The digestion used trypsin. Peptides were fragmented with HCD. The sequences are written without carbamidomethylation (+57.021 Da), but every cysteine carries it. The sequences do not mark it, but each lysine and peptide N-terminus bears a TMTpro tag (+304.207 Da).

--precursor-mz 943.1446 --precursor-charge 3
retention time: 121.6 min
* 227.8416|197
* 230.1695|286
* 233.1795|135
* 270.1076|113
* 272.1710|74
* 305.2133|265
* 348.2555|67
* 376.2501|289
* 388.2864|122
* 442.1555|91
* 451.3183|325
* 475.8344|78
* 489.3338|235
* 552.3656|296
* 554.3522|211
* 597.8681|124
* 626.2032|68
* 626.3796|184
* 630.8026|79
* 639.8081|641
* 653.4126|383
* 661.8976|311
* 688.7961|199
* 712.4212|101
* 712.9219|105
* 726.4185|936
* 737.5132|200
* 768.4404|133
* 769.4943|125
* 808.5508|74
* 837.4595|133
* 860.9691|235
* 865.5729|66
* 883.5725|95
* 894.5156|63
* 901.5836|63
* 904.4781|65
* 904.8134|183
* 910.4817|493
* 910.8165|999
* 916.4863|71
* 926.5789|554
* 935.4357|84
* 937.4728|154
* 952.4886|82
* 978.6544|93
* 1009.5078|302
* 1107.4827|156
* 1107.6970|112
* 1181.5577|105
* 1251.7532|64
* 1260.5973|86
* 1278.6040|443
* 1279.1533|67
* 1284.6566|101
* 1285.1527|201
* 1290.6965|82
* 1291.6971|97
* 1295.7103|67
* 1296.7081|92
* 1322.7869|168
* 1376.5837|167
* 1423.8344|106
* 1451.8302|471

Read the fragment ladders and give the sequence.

Precursor m/z 943.1446, charge 3+, neutral mass 2826.412 Da.

y series, read from the C-terminus, beginning at water plus a proton (19.018):
y1 451.3183: +432.3005 = K(+304.21)
y2 552.3656: +101.0473 = T
y3 653.4126: +101.0470 = T
y4 768.4404: +115.0278 = D
y5 935.4357: +166.9953 = S(+79.97)
y7 1107.4827: +172.0470 = possibly D + G (order not shown)
y(n) 1376.5837: +269.1010 = a gap (residues unknown)
Spacing between the final y ion and MH+: 1450.84 = a gap (residues unknown)

b series (read from the N-terminus; start 1.007, a proton):
b1 737.5132: +736.5059 = K(+304.21) with the terminal +304.21
b2 808.5508: +71.0376 = A
b3 865.5729: +57.0221 = G
b4 978.6544: +113.0815 = L/I
b5 1107.6970: +129.0426 = E
b7 1251.7532: +144.0562 = possibly G + S (order not shown)
b8 1322.7869: +71.0337 = A
b9 1451.8302: +129.0433 = E

What the steps support is KAGLE(144.0562 Da)AE(269.1010 Da)(172.0470 Da)S[+79.9663]DTTK; they leave the rest open. L = Leu or Ile.

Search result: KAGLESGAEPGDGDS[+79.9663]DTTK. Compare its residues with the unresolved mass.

The gap of 144.0562 is SG, calculated 144.053.
The gap of 269.1010 is PGD, calculated 269.101.
The gap of 172.0470 is GD, calculated 172.048.
Whole peptide: calculated 2826.411 Da, measured 2826.412.

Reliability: 0.99
Assignments: precursor-H3PO4^3 13C at 910.8165, b9^2 at 726.4185, y10-H3PO4^2 at 639.8081, precursor-H3PO4^3 at 910.4817, b9 at 1451.8302, y10-H3PO4 at 1278.6040, y3 at 653.4126, y1 at 451.3183, b8^2 at 661.8976, y7-H3PO4 at 1009.5078, y2 at 552.3656, cleaved tag at 305.2133, b12^2 at 860.9691, b5^2 at 554.3522, b1 at 737.5132, y10^2 at 688.7961, b7^2 at 626.3796, b8 at 1322.7869, y10 at 1376.5837, y7 at 1107.4827, precursor-NH3^3 at 937.4728, y4 at 768.4404, y5-H3PO4 at 837.4595, b6^2 at 597.8681, internal-PGD at 270.1076, b5 at 1107.6970, a9 at 1423.8344, y9-H3PO4 at 1181.5577, b4 at 978.6544, internal-PGDGD at 442.1555, y5 at 935.4357, y6-H3PO4 at 952.4886, b2 at 808.5508, b3 at 865.5729, b7 at 1251.7532